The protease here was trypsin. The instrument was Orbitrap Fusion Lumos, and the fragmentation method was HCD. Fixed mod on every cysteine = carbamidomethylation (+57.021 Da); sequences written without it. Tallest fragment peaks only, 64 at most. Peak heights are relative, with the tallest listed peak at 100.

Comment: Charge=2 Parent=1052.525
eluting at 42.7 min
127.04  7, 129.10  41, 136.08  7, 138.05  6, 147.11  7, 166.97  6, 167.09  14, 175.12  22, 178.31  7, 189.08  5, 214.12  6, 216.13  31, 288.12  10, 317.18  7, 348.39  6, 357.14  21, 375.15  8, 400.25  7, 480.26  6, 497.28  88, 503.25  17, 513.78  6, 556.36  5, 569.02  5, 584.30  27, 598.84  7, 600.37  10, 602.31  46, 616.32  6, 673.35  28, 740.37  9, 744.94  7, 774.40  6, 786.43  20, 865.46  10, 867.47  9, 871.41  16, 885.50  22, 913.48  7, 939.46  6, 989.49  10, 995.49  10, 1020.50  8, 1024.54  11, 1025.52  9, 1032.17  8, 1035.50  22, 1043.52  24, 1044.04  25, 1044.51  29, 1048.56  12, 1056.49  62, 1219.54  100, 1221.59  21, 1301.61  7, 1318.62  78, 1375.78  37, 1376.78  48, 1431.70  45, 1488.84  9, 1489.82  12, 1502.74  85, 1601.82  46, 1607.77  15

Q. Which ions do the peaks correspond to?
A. 136.08 = Imm-Y, 175.12 = y1, 216.13 = int(SK), 288.12 = b3, 317.18 = int(TSK), 357.14 = b4-H2O, 375.15 = b4, 480.26 = y5-NH3, 497.28 = y5, 503.25 = b5, 584.30 = b6-H2O, 602.31 = b6, 673.35 = b7, 740.37 = y7, 786.43 = b8, 865.46 = y16++, 871.41 = y8, 885.50 = b9, 1043.52 = precursor-H2O++, 1048.56 = b10, 1056.49 = y10, 1219.54 = y11, 1318.62 = y12, 1431.70 = y13, 1502.74 = y14, 1601.82 = y15, 1607.77 = b15

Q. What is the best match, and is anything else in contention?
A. DATSKVALVYGQMNEPPGAR, probability 99%

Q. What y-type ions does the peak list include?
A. y1, y5, y7, y8, y10, y11, y12, y13, y14, y15 and y16.

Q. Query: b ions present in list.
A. b3, b4, b5, b6, b7, b8, b9, b10 and b15.

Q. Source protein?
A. ATP synthase F(1) complex subunit beta, mitochondrial (ATP5F1B, P06576), residues 260 to 279.